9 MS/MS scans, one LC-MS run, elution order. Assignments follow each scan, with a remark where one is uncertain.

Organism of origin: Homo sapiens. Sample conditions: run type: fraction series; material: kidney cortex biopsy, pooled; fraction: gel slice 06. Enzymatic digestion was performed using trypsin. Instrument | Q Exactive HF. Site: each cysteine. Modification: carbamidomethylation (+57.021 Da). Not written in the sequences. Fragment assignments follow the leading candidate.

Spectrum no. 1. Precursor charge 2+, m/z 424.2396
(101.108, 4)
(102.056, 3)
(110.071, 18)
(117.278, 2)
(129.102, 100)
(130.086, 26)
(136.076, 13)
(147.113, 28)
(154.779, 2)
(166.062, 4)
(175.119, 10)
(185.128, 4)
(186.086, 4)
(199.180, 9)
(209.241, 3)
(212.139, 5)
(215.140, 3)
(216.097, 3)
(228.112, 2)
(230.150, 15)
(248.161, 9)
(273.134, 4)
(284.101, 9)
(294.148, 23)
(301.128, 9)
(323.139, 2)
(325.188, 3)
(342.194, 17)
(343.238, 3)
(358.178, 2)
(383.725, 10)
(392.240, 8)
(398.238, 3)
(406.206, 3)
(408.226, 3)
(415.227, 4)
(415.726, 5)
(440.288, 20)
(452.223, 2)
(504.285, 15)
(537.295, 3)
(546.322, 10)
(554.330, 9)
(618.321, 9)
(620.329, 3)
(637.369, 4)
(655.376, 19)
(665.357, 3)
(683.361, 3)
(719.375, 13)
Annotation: 147.11 (y1+), 294.15 (y2+), 504.29 (y4+), 719.38 (y6+), 230.15 (b2+), 554.33 (b5+), 129.10 (y1-H2O+), 130.09 (y1-NH3+), 440.29 (y4-CH4SO+), 655.38 (y6-CH4SO+), 212.14 (b2-H2O+), 637.37 (b6-CH4SO+), 683.36 (b6-H2O+), 101.11 (a1+), 392.24 (precursor-CH4SO++), 415.73 (precursor-NH3++), 325.19 (NPL internal), 358.18 (PLM[+15.9949] internal)
Putative peptide: KTNPLM[+15.9949]K
Match confidence: 99%
Not ruled out: n/a
PTMs: oxidation on M6
Formula: C36H66N10O11S

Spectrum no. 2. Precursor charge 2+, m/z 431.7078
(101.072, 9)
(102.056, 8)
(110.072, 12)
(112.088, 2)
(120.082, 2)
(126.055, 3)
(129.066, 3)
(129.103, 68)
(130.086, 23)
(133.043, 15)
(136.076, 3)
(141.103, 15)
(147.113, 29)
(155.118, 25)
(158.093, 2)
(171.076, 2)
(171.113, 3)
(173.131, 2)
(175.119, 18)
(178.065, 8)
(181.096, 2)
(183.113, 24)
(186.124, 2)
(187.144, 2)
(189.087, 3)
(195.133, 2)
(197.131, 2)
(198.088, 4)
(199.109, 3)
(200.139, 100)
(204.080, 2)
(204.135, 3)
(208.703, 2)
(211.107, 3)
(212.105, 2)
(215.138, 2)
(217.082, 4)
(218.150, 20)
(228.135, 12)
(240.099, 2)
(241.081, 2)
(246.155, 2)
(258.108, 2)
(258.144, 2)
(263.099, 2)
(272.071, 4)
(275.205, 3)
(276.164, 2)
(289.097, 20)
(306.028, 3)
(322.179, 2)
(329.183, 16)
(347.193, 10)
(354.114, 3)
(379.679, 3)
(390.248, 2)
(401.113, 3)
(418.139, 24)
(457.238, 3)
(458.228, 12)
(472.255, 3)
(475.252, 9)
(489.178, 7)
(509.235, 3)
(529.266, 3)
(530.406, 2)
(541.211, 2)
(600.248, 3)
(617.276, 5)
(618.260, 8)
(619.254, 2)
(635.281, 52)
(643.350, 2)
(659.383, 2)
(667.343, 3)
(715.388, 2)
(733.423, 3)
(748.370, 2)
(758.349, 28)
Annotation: 147.11 (y1+), 218.15 (y2+), 347.19 (y3+), 475.25 (y4+), 635.28 (y5+), 748.37 (y6+), 228.14 (b2+), 129.10 (y1-H2O+), 130.09 (y1-NH3+), 329.18 (y3-H2O+), 457.24 (y4-H2O+), 458.23 (y4-NH3+), 617.28 (y5-H2O+), 618.26 (y5-NH3+), 211.11 (b2-NH3+), 200.14 (a2+), 240.10 (QE-H2O internal), 258.11 (QE internal), 289.10 (CQ internal), 418.14 (CQE internal), 489.18 (CQEA internal), 101.07 (Imm-Q), 102.06 (Imm-E), 133.04 (Imm-C(cam))
Putative peptide: NICQEAK
Match confidence: 99%
Not ruled out: n/a
PTMs: only the fixed ones
Formula: C34H59N11O13S

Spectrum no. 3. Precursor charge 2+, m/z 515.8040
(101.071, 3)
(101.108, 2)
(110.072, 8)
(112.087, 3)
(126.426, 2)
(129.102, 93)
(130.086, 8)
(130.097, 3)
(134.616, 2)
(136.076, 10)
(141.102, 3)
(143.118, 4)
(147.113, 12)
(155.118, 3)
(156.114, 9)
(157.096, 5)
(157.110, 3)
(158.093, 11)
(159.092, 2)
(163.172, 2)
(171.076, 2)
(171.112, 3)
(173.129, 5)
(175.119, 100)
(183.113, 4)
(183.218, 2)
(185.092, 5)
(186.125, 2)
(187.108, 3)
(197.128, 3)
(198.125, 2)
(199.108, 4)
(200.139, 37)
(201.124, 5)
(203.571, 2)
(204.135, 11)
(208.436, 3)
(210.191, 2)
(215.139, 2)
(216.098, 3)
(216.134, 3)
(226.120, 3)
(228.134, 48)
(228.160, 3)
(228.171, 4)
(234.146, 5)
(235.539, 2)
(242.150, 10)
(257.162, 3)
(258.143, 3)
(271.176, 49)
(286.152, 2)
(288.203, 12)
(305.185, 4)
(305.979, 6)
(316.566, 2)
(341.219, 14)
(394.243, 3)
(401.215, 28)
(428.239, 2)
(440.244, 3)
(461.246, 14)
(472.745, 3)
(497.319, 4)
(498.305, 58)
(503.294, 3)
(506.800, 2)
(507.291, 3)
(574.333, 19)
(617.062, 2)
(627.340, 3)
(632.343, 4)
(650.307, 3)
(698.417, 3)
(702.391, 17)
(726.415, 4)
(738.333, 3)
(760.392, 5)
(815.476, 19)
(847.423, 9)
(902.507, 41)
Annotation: 175.12 (y1+), 461.25 (y4+), 574.33 (y5+), 702.39 (y6+), 815.48 (y7+), 902.51 (y8+), 216.13 (b2+), 157.11 (y1-H2O+), 158.09 (y1-NH3+), 286.15 (y2-NH3+), 198.13 (b2-H2O+), 199.11 (b2-NH3+), 101.11 (a1+), 506.80 (precursor-H2O++), 507.29 (precursor-NH3++), 101.07 (Imm-Q), 112.09 (Imm-R-NH3)
Putative peptide: KSLQLASQR
Match confidence: 99%
Not ruled out: n/a
PTMs: none
Formula: C43H79N15O14

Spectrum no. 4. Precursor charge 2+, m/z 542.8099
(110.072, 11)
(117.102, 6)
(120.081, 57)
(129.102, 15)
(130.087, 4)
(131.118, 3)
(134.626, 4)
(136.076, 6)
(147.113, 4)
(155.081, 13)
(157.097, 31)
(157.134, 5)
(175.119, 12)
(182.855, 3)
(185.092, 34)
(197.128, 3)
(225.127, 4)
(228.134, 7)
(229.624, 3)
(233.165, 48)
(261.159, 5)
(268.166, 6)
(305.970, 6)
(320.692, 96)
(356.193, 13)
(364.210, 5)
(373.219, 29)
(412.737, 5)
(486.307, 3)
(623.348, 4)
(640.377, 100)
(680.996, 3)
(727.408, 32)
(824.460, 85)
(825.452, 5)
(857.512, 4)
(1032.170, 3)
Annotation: 175.12 (y1+), 373.22 (y3+), 486.31 (y4+), 640.38 (y6+), 320.69 (y6++), 727.41 (y7+), 364.21 (y7++), 824.46 (y8+), 412.74 (y8++), 261.16 (b2+), 356.19 (y3-NH3+), 623.35 (y6-NH3+), 233.17 (a2+), 155.08 (PG internal), 157.10 (PS-CO internal), 185.09 (PS internal), 268.17 (PGL internal), 120.08 (Imm-F)
Putative peptide: LFPSPGLPTR
Match confidence: 99%
Not ruled out: n/a
PTMs: none
Formula: C51H81N13O13

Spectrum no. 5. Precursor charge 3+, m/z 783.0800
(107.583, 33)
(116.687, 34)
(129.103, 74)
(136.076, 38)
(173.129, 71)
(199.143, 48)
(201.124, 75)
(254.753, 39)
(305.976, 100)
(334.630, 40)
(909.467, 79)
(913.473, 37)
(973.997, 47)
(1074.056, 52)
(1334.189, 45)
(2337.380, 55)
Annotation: 909.47 (y15++), 974.00 (y16++), 1074.06 (y18++), 201.12 (b2+), 129.10 (y1-H2O+), 173.13 (a2+)
Putative peptide: VTSLEEELTDLRVEKESLEK
Match confidence: 60%
Not ruled out: n/a

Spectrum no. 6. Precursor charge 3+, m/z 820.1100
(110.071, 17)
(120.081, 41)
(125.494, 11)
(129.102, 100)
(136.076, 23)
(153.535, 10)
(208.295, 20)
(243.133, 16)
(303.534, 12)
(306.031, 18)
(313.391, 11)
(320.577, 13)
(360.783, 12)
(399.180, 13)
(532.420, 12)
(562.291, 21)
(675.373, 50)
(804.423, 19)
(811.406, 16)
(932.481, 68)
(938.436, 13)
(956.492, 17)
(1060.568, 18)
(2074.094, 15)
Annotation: 562.29 (y5+), 675.37 (y6+), 804.42 (y7+), 932.48 (y8+), 1060.57 (y9+), 956.49 (b8+)
Putative peptide: KTQEQLEVLESLKQELATSQR
Match confidence: 90%
Not ruled out: n/a
PTMs: none
Formula: C104H180N30O38

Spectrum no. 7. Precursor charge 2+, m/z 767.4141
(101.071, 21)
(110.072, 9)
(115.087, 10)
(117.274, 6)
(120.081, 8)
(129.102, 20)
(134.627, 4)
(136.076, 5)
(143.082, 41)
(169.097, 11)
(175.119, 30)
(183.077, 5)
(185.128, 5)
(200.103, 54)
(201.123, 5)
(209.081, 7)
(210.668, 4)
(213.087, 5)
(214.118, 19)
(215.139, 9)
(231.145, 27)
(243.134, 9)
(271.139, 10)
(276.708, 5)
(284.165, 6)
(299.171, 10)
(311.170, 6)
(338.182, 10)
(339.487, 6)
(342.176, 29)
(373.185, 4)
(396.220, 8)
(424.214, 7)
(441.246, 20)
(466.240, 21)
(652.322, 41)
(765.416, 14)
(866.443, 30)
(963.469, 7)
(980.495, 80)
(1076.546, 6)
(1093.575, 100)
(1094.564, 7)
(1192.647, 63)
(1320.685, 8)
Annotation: 175.12 (y1+), 338.18 (y2+), 466.24 (y3+), 652.32 (y4+), 866.44 (y6+), 980.50 (y7+), 1093.58 (y8+), 1192.65 (y9+), 143.08 (b2+), 214.12 (b3+), 342.18 (b4+), 441.25 (b5+), 963.47 (y7-NH3+), 1076.55 (y8-NH3+), 424.21 (b5-NH3+), 115.09 (a2+), 200.10 (AQ internal), 215.14 (TL internal), 271.14 (AAQ internal), 299.17 (AQV internal), 101.07 (Imm-Q), 136.08 (Imm-Y)
Putative peptide: AAAQVLNTLWQYR
Match confidence: 99%
Not ruled out: n/a
PTMs: none
Formula: C70H108N20O19

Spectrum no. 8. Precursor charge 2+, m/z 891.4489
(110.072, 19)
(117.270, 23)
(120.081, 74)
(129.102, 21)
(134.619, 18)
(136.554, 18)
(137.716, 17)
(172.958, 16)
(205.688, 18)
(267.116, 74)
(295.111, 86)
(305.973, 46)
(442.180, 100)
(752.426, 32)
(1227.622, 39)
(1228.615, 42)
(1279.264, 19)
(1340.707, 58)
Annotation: 752.43 (y6+), 1227.62 (y10+), 1340.71 (y11+), 295.11 (b2+), 442.18 (b3+), 267.12 (a2+), 120.08 (Imm-F), 1228.62 (y10+ M+1)
Putative peptide: M[+15.9949]FFLFNDVLLYTSR
Match confidence: 90%
Not ruled out: n/a
PTMs: oxidation on M1
Formula: C85H124N18O22S

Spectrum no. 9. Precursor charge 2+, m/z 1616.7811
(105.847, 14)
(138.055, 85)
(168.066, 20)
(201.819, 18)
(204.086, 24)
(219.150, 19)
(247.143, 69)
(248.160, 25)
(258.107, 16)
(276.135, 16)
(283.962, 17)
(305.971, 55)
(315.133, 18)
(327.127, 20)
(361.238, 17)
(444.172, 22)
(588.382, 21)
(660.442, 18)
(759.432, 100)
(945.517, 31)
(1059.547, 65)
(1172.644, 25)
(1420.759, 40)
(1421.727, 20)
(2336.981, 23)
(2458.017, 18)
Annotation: 248.16 (y2+), 361.24 (y3+), 588.38 (y5+), 759.43 (y7+), 945.52 (y8+), 1059.55 (y9+), 1172.64 (y10+), 1420.76 (y12+), 247.14 (b2+), 219.15 (a2+), 258.11 (EGA internal)
Putative peptide: VFIEGADAETFSEGEMVTFINWGNLNITK
Match confidence: 90%
Not ruled out: n/a
PTMs: none
Formula: C146H218N34O47S